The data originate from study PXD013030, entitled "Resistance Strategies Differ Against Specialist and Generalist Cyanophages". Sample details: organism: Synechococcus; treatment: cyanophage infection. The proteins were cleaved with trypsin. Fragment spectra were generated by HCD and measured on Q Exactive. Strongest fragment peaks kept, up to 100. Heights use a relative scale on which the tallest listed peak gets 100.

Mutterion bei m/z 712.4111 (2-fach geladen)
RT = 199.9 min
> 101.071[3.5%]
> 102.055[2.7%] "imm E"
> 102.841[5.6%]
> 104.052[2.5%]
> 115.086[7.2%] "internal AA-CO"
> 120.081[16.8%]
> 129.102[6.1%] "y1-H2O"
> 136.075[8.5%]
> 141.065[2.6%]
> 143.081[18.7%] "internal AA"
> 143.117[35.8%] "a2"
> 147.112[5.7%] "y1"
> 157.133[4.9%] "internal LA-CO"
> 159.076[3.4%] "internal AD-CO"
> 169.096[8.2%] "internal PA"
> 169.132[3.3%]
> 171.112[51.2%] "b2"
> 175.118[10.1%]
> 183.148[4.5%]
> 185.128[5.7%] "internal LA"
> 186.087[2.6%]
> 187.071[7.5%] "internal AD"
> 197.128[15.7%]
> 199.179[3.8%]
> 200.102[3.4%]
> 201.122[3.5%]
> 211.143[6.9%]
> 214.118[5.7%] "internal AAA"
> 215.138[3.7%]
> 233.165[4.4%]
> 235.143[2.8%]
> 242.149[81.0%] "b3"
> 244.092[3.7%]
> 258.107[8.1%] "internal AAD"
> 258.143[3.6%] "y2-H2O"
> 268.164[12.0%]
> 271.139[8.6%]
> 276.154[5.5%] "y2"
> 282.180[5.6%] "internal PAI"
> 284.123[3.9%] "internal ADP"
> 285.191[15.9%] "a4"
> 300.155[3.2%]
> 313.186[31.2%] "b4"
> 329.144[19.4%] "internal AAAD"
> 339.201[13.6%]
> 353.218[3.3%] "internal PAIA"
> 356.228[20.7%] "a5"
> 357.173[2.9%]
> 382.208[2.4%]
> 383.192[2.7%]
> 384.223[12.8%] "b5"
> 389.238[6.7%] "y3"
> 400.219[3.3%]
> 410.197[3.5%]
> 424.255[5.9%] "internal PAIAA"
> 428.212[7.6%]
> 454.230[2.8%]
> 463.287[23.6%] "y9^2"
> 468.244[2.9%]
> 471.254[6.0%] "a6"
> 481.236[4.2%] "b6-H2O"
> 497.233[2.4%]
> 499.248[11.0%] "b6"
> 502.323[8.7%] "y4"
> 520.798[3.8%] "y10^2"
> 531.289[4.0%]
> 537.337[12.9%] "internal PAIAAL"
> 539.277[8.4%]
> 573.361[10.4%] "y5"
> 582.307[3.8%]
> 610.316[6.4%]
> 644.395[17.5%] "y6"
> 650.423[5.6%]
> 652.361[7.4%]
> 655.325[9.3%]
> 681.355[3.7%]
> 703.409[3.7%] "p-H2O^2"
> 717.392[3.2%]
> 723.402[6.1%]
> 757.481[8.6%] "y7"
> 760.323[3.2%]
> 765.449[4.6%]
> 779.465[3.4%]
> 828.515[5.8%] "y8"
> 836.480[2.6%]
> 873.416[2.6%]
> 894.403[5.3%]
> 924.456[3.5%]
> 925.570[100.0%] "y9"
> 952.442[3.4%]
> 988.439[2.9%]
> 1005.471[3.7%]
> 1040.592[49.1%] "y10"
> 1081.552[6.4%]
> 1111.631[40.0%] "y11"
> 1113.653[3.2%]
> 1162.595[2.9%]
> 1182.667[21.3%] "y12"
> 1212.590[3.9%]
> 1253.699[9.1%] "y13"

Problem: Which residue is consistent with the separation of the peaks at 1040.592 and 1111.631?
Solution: Spacing 71.039 -> alanine (A), residue mass 71.037.

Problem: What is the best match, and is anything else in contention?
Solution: GLAAADPAIAALIEK
Assignment confidence: confident

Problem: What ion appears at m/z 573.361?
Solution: At m/z 573.361: y5, corresponding to the last 5 residues (ALIEK), charge 1+.